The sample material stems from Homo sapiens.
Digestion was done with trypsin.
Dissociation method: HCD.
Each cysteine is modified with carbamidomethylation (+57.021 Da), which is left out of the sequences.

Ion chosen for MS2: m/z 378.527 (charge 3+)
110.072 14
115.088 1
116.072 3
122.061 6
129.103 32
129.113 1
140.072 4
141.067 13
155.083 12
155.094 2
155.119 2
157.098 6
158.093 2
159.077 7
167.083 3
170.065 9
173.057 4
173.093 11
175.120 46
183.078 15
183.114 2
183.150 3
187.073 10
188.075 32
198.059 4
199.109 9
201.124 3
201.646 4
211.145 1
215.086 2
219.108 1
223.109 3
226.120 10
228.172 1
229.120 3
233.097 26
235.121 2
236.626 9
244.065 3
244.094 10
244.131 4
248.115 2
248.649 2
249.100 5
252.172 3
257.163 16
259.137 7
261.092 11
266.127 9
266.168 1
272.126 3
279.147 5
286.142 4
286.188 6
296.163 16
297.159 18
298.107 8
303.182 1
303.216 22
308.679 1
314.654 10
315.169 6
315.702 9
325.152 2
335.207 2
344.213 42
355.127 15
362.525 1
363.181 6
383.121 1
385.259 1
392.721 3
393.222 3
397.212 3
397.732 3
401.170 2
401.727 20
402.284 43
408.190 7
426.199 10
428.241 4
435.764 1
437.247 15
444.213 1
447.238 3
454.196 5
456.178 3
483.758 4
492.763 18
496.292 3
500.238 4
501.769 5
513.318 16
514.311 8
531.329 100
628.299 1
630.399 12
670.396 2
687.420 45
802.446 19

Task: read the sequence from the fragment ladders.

Taking the precursor at m/z 378.527 with its charge of 3+, we get a neutral mass of 1132.559 Da.

y series (read from the C-terminus; start 19.018, water plus a proton):
y1 175.120: +156.102 = R
y2 303.216: +128.096 = K
y3 402.284: +99.068 = V
y4 531.329: +129.045 = E
y5 630.399: +99.070 = V
y6 687.420: +57.021 = G
y7 802.446: +115.026 = D
Last y ion to MH+: 331.12 = a gap (residues unknown)

What the steps support is <gap 331.12>DGVEVKR; they leave the rest open.

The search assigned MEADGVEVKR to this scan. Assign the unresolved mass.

331.12 Da is MEA, whose residues add up to 331.120.
Calculated mass 1132.555 Da; observed 1132.559 Da.

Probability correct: 99%
Peak identities: 175.120: y1, 303.216: y2, 402.284: y3, 201.646: y3++, 531.329: y4, 266.168: y4++, 630.399: y5, 315.702: y5++, 687.420: y6, 344.213: y6++, 802.446: y7, 401.727: y7++, 437.247: y8++, 501.769: y9++, 261.092: b2, 158.093: y1-NH3, 286.188: y2-NH3, 385.259: y3-NH3, 513.318: y4-H2O, 257.163: y4-H2O++, 670.396: y6-NH3, 335.207: y6-H2O++, 392.721: y7-H2O++, 428.241: y8-H2O++, 492.763: y9-H2O++, 233.097: a2, 129.103: GV-CO internal, 157.098: GV internal, 159.077: AD-CO internal, 173.057: DG internal, 187.073: AD internal, 201.124: VE-CO internal, 228.172: VK internal, 229.120: VE internal, 244.094: ADG internal, 272.126: DGV internal, 286.142: GVE internal, 401.170: DGVE internal, 129.113: R immonium, 393.222: y7-H2O++ iso1